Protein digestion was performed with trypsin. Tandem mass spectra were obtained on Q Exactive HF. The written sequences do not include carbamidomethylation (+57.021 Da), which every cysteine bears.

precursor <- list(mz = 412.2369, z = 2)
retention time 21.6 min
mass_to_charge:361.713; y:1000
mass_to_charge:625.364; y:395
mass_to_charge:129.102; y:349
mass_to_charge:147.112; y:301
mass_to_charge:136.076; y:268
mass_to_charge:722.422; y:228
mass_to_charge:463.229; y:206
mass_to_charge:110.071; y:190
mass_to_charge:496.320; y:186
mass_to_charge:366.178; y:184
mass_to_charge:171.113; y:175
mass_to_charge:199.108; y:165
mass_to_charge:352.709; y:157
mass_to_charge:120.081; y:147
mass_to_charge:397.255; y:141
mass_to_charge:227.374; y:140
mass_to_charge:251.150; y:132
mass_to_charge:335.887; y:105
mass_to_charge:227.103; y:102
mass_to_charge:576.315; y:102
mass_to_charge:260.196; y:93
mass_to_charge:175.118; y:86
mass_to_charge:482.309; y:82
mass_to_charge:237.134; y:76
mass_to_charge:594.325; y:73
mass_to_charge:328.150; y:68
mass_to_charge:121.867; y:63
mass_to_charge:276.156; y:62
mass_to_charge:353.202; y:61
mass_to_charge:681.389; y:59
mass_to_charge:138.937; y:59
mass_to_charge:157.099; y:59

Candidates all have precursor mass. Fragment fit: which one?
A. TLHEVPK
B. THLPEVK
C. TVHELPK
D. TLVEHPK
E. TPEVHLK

The peptide is TPEVHLK (E).

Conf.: 99%
Ion assignments: 110.071 H immonium | 129.102 y1-H2O | 147.112 y1 | 171.113 a2 | 199.108 b2 | 227.103 internal PE | 237.134 internal VH | 251.150 internal HL | 260.196 y2 | 328.150 b3 | 352.709 y6-H2O++ | 353.202 y6-NH3++ | 361.713 y6++ | 366.178 internal EVH | 397.255 y3 | 463.229 internal PEVH | 496.320 y4 | 576.315 internal PEVHL | 625.364 y5 | 722.422 y6